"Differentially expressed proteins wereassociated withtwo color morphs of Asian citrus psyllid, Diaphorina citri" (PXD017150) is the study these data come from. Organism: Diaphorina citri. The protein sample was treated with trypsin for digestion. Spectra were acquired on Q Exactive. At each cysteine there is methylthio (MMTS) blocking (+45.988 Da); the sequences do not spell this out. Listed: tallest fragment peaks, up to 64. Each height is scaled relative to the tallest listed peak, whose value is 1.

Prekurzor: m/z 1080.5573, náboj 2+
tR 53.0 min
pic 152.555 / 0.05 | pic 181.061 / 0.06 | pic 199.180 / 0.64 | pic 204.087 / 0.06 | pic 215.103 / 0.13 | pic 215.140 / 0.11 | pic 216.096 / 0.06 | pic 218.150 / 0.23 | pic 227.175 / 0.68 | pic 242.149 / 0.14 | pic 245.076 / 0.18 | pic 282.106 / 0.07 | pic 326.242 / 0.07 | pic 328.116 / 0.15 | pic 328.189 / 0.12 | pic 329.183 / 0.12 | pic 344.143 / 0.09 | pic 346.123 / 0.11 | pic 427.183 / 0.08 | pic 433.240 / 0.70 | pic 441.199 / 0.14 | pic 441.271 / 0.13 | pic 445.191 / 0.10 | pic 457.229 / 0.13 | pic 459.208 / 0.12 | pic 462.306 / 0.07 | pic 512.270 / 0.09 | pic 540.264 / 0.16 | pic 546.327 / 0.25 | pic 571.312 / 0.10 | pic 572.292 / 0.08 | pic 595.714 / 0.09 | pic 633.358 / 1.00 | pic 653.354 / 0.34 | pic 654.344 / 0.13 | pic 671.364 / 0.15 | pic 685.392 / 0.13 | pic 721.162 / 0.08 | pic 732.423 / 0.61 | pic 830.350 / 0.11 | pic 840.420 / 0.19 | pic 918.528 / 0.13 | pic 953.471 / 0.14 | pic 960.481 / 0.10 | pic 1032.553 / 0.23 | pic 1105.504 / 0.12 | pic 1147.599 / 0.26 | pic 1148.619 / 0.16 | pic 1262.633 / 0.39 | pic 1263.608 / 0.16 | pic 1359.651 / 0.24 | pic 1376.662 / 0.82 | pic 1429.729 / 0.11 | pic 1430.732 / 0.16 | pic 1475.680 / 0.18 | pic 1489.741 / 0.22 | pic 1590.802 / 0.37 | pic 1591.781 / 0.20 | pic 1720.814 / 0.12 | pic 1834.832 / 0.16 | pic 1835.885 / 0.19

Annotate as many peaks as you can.
a2 199.180
internal-VD 215.103
internal-TI 215.140
y2 218.150
b2 227.175
internal-DE 245.076
b3 326.242
internal-DET-H2O 328.116
internal-IVD 328.189
y3-NH3 329.183
internal-VDE 344.143
internal-DET 346.123
y4 433.240
b4 441.271
internal-VDET 445.191
internal-IVDE 457.229
internal-DETI 459.208
y5 546.327
y6 633.358
b6-H2O 653.354
b6 671.364
y7 732.423
y9 918.528
y10 1032.553
y11 1147.599
y12 1262.633
y13-NH3 1359.651
y13 1376.662
y14 1489.741
y15 1590.802
y17 1834.832

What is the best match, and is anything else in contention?
#1 LIVDETINDDNSVVSLSQAK (99%)

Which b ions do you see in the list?
b2, b3, b4 and b6.